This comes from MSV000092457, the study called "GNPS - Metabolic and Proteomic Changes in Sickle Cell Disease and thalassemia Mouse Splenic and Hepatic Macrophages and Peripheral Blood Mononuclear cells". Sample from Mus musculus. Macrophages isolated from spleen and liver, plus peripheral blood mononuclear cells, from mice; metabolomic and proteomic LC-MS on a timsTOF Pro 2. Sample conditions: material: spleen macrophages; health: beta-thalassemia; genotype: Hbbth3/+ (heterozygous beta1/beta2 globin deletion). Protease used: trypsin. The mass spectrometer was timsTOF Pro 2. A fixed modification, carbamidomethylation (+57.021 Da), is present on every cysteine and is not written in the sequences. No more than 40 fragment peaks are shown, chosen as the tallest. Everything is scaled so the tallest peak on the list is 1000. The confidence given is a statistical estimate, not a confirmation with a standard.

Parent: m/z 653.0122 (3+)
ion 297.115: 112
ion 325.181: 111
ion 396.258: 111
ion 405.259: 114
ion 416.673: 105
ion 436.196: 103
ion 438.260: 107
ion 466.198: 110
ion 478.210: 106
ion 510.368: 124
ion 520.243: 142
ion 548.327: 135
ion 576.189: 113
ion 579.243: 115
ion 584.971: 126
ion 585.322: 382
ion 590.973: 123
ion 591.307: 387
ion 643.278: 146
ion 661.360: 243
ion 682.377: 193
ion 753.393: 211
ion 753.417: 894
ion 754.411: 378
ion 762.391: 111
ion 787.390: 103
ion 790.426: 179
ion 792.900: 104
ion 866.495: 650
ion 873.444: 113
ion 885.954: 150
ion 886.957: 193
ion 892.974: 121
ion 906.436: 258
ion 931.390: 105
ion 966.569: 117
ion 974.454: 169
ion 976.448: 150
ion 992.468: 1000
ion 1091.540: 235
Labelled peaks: 661.360 (y6), 992.468 (y9 +SDE), 1091.540 (y10 +V), 585.322 (b5), 682.377 (b6 +P), 753.417 (b7 +A), 866.495 (b8 +I), 974.454 (y9-H2O)
Sequence: KVLEDPAIVSDENFGPVK (confidence 90%)
Modifications: none; Mass error: -2.9 ppm; Share of listed intensity explained: 45%; Cleavages seen: 6 of 17; Source protein: NAD kinase (Nadk, P58058); Residues: 142-159; Species: Mus musculus; Stretches of unproven order: K1-D5, S10-E12, N13-K18